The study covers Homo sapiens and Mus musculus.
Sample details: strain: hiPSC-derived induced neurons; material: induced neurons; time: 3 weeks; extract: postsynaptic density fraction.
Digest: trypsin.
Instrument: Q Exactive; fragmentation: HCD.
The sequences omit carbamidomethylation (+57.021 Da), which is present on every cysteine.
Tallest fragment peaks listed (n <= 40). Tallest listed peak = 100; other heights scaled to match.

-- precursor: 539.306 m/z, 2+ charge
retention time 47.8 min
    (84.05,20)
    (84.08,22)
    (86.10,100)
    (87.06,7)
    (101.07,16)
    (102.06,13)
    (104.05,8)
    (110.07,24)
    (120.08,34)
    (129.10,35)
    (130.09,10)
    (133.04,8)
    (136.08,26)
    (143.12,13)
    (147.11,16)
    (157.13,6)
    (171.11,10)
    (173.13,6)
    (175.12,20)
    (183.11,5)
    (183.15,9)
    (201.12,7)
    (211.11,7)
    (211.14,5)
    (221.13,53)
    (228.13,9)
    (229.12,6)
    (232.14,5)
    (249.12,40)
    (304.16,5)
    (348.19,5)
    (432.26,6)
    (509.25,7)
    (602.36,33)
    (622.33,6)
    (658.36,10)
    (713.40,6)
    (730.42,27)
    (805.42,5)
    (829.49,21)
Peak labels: 84.05 [Q-NH3 immonium], 86.10 [L/I immonium], 101.07 [Q immonium], 120.08 [F immonium], 143.12 [internal GL-CO], 171.11 [internal GL], 173.13 [internal TV-CO], 175.12 [y1], 183.11 [internal TV-H2O], 201.12 [internal TV], 221.13 [a2], 228.13 [internal VQ], 232.14 [y2], 249.12 [b2], 348.19 [b3], 432.26 [y4], 602.36 [y6], 713.40 [y7-NH3], 730.42 [y7], 829.49 [y8]
Top candidate: TFVQGLTVGR (prob. 99%)
Share of listed intensity explained: 65%; Bond coverage: 6 of 9; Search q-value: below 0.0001; Measured neutral mass: 1076.597 Da